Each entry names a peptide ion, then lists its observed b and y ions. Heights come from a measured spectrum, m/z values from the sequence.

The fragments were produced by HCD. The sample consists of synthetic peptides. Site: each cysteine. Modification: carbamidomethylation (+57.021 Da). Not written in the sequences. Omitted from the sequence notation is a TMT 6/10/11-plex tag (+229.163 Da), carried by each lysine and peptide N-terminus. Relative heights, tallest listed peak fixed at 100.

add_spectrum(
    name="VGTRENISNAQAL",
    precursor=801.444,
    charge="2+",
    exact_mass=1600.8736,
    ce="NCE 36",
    peakList=[(132.102,17.0,"y1"),(203.139,10.0,"y2"),(329.239,16.0,"b1"),(331.198,4.0,"y3"),(386.260,3.0,"b2"),(443.751,11.0,"b6++"),(487.308,4.0,"b3"),(500.293,5.0,"b7++"),(543.809,12.0,"b8++"),(600.830,66.0,"b9++"),(636.349,47.0,"b10++"),(643.409,2.0,"b4"),(700.378,100.0,"b11++"),(735.897,23.0,"b12++"),(772.451,2.0,"b5"),(886.494,3.0,"b6"),(999.578,2.0,"b7"),(1086.610,3.0,"b8"),(1200.653,8.0,"b9"),(1216.628,1.0,"y11"),(1271.691,7.0,"b10"),(1273.650,7.0,"y12"),(1399.749,2.0,"b11")]
)

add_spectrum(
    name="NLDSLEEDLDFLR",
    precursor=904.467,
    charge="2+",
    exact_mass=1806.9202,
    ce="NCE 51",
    peakList=[(175.119,100.0,"y1"),(288.203,12.0,"y2"),(344.213,70.0,"b1"),(435.271,45.0,"y3"),(457.297,16.0,"b2"),(550.298,2.0,"y4"),(572.324,73.0,"b3"),(659.356,38.0,"b4"),(663.382,9.0,"y5"),(772.440,10.0,"b5"),(778.409,1.0,"y6"),(901.483,6.0,"b6"),(1145.552,2.0,"b8")]
)

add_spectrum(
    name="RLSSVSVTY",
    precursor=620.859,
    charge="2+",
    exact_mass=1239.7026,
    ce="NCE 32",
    peakList=[(182.081,33.0,"y1"),(283.129,70.0,"y2"),(337.213,5.0,"b4++"),(382.197,1.0,"y3"),(386.271,4.0,"b1"),(386.748,8.0,"b5++"),(430.264,84.0,"b6++"),(469.229,1.0,"y4"),(479.798,78.0,"b7++"),(530.322,100.0,"b8++"),(586.387,2.0,"b3"),(673.419,6.0,"b4"),(772.488,15.0,"b5"),(859.520,64.0,"b6"),(958.588,50.0,"b7"),(1059.636,12.0,"b8")]
)

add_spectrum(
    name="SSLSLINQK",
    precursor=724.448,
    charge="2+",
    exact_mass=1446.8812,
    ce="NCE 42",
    peakList=[(317.202,37.0,"b1"),(376.276,39.0,"y1"),(404.234,56.0,"b2"),(504.334,28.0,"y2"),(517.318,41.0,"b3"),(604.350,100.0,"b4"),(618.377,46.0,"y3"),(717.434,50.0,"b5"),(731.461,18.0,"y4"),(830.518,22.0,"b6"),(844.545,7.0,"y5"),(931.577,10.0,"y6"),(944.561,11.0,"b7"),(1044.661,3.0,"y7"),(1072.620,3.0,"b8"),(1131.693,4.0,"y8")]
)

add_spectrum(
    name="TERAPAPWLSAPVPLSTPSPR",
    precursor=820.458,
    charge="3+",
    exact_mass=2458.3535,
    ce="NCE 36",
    peakList=[(175.119,22.0,"y1"),(272.172,11.0,"y2"),(308.684,4.0,"b3++"),(331.218,5.0,"b1"),(344.203,3.0,"b4++"),(427.740,19.0,"y8++"),(428.248,15.0,"b6++"),(456.257,12.0,"y4"),(460.260,2.0,"b2"),(476.774,15.0,"b7++"),(477.274,4.0,"y9++"),(557.304,5.0,"y5"),(569.814,37.0,"b8++"),(626.356,43.0,"b9++"),(644.336,20.0,"y6"),(669.872,75.0,"b10++"),(687.399,5.0,"b4"),(705.391,59.0,"b11++"),(753.917,15.0,"b12++"),(754.417,8.0,"y14++"),(757.420,10.0,"y7"),(784.451,9.0,"b5"),(803.451,41.0,"b13++"),(838.462,23.0,"y16++"),(854.473,91.0,"y8"),(855.489,39.0,"b6"),(908.520,4.0,"b15++"),(952.036,3.0,"b16++"),(953.541,14.0,"y9"),(1000.557,3.0,"y19++"),(1002.559,5.0,"b17++"),(1050.594,100.0,"y10"),(1094.602,6.0,"b19++"),(1121.631,22.0,"y11"),(1138.621,20.0,"b8"),(1143.128,11.0,"b20++"),(1208.663,37.0,"y12"),(1251.705,9.0,"b9"),(1321.747,12.0,"y13"),(1338.737,6.0,"b10"),(1409.774,12.0,"b11"),(1605.895,5.0,"b13")]
)

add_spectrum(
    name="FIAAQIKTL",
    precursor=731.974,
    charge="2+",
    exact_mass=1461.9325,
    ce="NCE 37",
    peakList=[(377.239,100.0,"b1"),(490.323,60.7,"b2"),(561.360,53.6,"b3"),(590.407,50.0,"y3"),(615.902,50.0,"b7++"),(632.397,64.3,"b4"),(666.426,28.6,"b8++"),(703.492,28.6,"y4"),(760.456,60.7,"b5"),(831.550,25.0,"y5"),(873.540,28.6,"b6"),(902.587,32.2,"y6"),(973.624,46.4,"y7"),(1086.708,32.2,"y8")]
)

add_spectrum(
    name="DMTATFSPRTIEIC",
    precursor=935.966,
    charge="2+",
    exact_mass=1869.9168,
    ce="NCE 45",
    peakList=[(179.048,31.0,"y1"),(292.133,6.0,"y2"),(345.197,100.0,"b1"),(476.238,26.0,"b2"),(577.285,27.0,"b3"),(618.816,3.0,"b9++"),(648.322,30.0,"b4"),(669.340,2.0,"b10++"),(749.370,25.0,"b5"),(790.403,2.0,"b12++"),(888.461,4.0,"y7"),(896.439,10.0,"b6"),(975.493,3.0,"y8"),(983.471,13.0,"b7"),(1122.561,2.0,"y9"),(1526.734,3.0,"y13")]
)

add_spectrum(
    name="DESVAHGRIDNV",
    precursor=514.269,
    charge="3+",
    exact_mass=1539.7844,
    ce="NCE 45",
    peakList=[(118.086,13.0,"y1"),(345.197,42.0,"b1"),(405.714,5.0,"y7++"),(434.722,3.0,"b6++"),(463.232,2.0,"b7++"),(474.240,61.0,"b2"),(534.283,13.0,"y10++"),(541.283,4.0,"b8++"),(561.272,100.0,"b3"),(655.339,5.0,"b10++"),(660.340,30.0,"b4"),(673.363,17.0,"y6"),(712.360,4.0,"b11++"),(731.377,16.0,"b5"),(810.422,8.0,"y7"),(881.459,4.0,"y8")]
)

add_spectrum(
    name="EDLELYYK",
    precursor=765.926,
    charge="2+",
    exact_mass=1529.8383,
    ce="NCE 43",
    peakList=[(359.213,28.0,"b1"),(376.276,30.0,"y1"),(474.240,100.0,"b2"),(539.339,19.0,"y2"),(587.324,22.0,"b3"),(702.402,11.0,"y3"),(716.366,57.0,"b4"),(815.486,5.0,"y4"),(829.450,18.0,"b5"),(944.529,2.0,"y5"),(992.514,5.0,"b6"),(1057.613,2.0,"y6")]
)

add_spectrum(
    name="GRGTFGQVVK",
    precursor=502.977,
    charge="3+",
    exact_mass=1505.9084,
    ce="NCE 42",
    peakList=[(250.661,3.0,"b3++"),(287.192,9.0,"b1"),(301.185,3.0,"b4++"),(374.719,2.0,"b5++"),(376.276,100.0,"y1"),(403.230,11.0,"b6++"),(443.293,3.0,"b2"),(467.259,49.0,"b7++"),(475.344,87.0,"y2"),(500.314,2.0,"b3"),(516.793,17.0,"b8++"),(566.327,18.0,"b9++"),(574.413,28.0,"y3"),(702.471,3.0,"y4"),(748.430,4.0,"b5"),(759.493,8.0,"y5"),(805.452,12.0,"b6"),(933.510,15.0,"b7"),(1032.579,4.0,"b8")]
)

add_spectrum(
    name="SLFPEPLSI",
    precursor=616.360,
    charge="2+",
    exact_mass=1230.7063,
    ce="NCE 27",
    peakList=[(132.102,3.0,"y1"),(219.134,28.0,"y2"),(429.271,26.0,"y4"),(430.286,7.0,"b2"),(577.355,29.0,"b3"),(655.366,3.0,"y6"),(802.435,5.0,"y7"),(803.450,100.0,"b5"),(1013.587,22.0,"b7"),(1100.619,2.0,"b8")]
)

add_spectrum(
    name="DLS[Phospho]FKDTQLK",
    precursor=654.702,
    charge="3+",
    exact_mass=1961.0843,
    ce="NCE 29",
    peakList=[(345.197,53.0,"b1"),(376.276,76.0,"y1"),(458.281,18.0,"b2"),(489.360,32.0,"y2"),(565.307,22.0,"b5++"),(595.879,25.0,"y6++"),(617.418,12.0,"y3"),(622.820,72.0,"b6++"),(669.413,100.0,"y7++"),(718.466,66.0,"y4"),(809.455,11.0,"y9++"),(833.493,15.0,"y5")]
)